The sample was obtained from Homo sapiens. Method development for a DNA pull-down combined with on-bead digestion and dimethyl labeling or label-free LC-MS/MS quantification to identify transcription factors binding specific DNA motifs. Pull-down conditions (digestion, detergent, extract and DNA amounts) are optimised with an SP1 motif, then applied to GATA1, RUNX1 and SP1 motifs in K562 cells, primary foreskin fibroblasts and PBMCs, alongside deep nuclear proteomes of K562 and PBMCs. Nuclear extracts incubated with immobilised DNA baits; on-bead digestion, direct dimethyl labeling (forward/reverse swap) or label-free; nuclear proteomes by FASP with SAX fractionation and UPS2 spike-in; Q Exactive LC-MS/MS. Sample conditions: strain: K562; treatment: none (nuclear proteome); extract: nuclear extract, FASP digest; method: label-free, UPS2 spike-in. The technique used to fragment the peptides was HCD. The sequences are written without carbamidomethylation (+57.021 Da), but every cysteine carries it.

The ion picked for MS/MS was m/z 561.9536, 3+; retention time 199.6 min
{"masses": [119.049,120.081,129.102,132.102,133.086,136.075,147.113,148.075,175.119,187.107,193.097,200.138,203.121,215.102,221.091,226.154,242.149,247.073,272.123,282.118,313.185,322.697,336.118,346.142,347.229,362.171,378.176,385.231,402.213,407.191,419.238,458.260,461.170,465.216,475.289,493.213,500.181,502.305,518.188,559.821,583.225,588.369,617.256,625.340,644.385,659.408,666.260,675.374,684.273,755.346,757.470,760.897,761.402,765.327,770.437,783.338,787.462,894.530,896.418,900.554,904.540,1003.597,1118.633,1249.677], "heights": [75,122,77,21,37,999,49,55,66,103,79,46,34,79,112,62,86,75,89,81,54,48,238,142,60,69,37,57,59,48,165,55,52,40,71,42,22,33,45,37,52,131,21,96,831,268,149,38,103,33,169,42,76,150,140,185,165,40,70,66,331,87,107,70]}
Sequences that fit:
  YGDVMDVFIPKPFR (confidence 0.90)
Molecular formula: C80H118N18O20S
Explained intensity: 63%
Cleavages seen: 11 of 13
Source protein: TAR DNA-binding protein 43 (TARDBP, Q13148)
Organism: Homo sapiens
Precursor neutral mass: 1682.839 Da
Residues whose order the peaks leave open: P10-K11, P12-F13
Labelled peaks: 120.081 [imm F], 136.075 [imm Y], 175.119 [y1], 187.107 [internal DV-CO], 193.097 [a2], 215.102 [internal DV], 221.091 [b2], 226.154 [internal PK], 247.073 [internal MD], 272.123 [internal GDV], 322.697 [y5++], 336.118 [b3], 346.142 [internal DVM], 362.171 [internal DVF], 402.213 [y3-NH3], 419.238 [y3], 461.170 [internal DVMD], 493.213 [internal MDVF], 502.305 [y8++], 559.821 [y9++], 625.340 [y10++], 644.385 [y5], 757.470 [y6], 760.897 [y13++], 761.402 [y13++ 13C], 904.540 [y7], 1003.597 [y8], 1118.633 [y9], 1249.677 [y10]